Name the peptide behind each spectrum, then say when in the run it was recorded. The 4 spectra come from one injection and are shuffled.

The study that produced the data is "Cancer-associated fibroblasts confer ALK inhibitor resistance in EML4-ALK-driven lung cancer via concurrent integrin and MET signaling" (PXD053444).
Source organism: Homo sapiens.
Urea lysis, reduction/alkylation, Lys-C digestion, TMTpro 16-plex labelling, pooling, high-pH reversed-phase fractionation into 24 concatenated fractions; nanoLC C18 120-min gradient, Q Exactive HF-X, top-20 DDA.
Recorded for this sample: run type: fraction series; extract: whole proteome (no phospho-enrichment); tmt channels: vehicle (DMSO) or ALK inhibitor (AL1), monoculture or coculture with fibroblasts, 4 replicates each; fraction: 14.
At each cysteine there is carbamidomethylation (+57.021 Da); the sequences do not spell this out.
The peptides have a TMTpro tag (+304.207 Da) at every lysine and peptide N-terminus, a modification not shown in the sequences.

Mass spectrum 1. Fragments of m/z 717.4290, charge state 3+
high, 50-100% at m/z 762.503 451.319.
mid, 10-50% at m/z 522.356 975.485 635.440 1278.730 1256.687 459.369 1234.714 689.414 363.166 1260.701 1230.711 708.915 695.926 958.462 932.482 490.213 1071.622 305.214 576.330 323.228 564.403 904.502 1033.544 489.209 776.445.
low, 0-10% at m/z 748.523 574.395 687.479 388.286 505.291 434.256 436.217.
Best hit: EAALSQEQIQILAK (high, 99%)
Matched peaks: 305.214 intact tag | 434.256 b1 | 451.319 y1 | 505.291 b2 | 522.356 y2 | 576.330 b3 | 635.440 y3 | 689.414 b4 | 748.523 y4 | 776.445 b5 | 904.502 b6 | 1033.544 b7 | 1256.687 b9-H2O
Elution time: 61.7 minutes

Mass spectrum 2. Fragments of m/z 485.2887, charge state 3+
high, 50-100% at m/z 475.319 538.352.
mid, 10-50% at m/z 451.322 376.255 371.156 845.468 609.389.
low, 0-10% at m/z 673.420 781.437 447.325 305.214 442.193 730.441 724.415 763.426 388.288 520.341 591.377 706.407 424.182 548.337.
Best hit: AVPTGDASK (high, 99%)
Matched peaks: 305.214 intact tag | 371.156 int(PTGD) | 376.255 b1 | 442.193 int(PTGDA) | 447.325 a2 | 451.322 y1 | 475.319 b2 | 520.341 y2-H2O | 538.352 y2 | 591.377 y3-H2O | 609.389 y3 | 673.420 b4 | 706.407 y4-H2O | 724.415 y4 | 730.441 b5 | 763.426 y5-H2O | 781.437 y5 | 845.468 b6
Elution time: 36.9 minutes

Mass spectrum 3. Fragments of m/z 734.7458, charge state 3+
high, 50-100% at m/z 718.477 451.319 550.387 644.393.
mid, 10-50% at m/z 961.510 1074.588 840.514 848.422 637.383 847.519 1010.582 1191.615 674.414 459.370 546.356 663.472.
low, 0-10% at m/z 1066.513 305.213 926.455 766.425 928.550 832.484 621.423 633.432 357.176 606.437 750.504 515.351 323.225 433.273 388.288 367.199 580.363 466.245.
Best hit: QIQGTETEFNSLVK (high, 99%)
Matched peaks: 305.213 intact tag | 433.273 b1 | 451.319 y1 | 546.356 b2 | 550.387 y2 | 663.472 y3 | 674.414 b3 | 750.504 y4 | 832.484 b5 | 847.519 y5-NH3 | 1191.615 b8
Elution time: 59.6 minutes

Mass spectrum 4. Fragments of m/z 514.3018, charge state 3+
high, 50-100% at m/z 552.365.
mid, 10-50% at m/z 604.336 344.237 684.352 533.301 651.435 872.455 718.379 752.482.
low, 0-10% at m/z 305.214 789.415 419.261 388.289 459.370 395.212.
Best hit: GGNANATVTK (high, 99%)
Matched peaks: 305.214 intact tag | 419.261 b2 | 533.301 b3 | 552.365 y2 | 604.336 b4 | 651.435 y3 | 718.379 b5 | 752.482 y4 | 789.415 b6 | 872.455 b7-H2O
Elution time: 32.0 minutes